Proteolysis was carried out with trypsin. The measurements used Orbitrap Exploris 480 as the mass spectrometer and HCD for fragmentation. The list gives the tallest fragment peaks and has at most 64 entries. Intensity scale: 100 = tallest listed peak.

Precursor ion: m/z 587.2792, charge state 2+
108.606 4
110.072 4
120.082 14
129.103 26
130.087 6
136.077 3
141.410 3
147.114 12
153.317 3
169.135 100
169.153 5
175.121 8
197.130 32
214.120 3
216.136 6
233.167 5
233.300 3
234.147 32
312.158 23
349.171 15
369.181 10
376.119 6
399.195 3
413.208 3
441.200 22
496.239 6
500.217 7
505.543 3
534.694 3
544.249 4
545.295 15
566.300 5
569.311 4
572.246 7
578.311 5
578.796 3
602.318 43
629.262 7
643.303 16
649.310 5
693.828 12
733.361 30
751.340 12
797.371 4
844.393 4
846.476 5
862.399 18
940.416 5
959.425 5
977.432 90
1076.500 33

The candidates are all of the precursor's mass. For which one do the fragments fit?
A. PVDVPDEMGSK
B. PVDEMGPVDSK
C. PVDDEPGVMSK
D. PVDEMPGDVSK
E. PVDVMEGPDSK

Candidate B. Matches among the b and y ions: 8 for A, 15 for B, 8 for C, 12 for D and 9 for E.

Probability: 0.99
Matched peaks: 129.10 -> y1-H2O; 130.09 -> y1-NH3; 147.11 -> y1; 169.14 -> a2; 197.13 -> b2; 216.14 -> y2-H2O; 234.15 -> y2; 312.16 -> b3; 349.17 -> y3; 369.18 -> internal GPVD; 376.12 -> internal DEM; 413.21 -> a4; 441.20 -> b4; 544.25 -> a5; 545.30 -> y5; 572.25 -> b5; 602.32 -> y6; 629.26 -> b6; 733.36 -> y7; 844.39 -> y8-H2O; 862.40 -> y8; 940.42 -> b9; 959.43 -> y9-H2O; 977.43 -> y9; 1076.50 -> y10